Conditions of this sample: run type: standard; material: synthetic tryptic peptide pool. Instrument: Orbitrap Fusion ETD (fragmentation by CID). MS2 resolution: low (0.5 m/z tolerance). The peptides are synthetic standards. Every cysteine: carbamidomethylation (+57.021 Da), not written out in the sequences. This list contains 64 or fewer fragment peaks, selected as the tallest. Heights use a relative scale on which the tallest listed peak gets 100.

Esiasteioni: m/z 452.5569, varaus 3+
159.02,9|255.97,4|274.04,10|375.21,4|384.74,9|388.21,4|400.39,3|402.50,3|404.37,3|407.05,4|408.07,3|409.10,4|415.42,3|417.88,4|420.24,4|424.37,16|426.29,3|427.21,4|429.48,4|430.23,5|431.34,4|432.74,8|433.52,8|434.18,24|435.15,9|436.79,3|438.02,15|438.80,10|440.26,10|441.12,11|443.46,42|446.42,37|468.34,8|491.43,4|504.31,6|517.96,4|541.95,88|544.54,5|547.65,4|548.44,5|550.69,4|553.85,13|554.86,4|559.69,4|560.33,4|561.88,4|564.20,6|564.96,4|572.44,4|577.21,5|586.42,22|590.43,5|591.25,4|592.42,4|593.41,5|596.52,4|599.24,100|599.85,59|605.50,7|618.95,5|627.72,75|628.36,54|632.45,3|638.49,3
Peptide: TGDFRFQEIDK
Certainty: secure, 99%
Formula: C60H90N16O20 | Theoretical neutral mass: 1354.6517 Da | Error: -2.1 ppm | Intensity explained: 42% | Backbone bonds with an ion: 7 of 10 | Neutral mass: 1354.649 Da | Termini: one end was not made by the enzyme | Residues whose order the peaks leave open: F6-Q7, I9-K11
Ion assignments:
ion	m/z
y3	375.21
y4	504.31
y7²⁺	468.34
y8²⁺	541.95
y9²⁺	599.24
y10²⁺	627.72
b2	159.02
b3	274.04
b5	577.21
p-H2O³⁺	446.42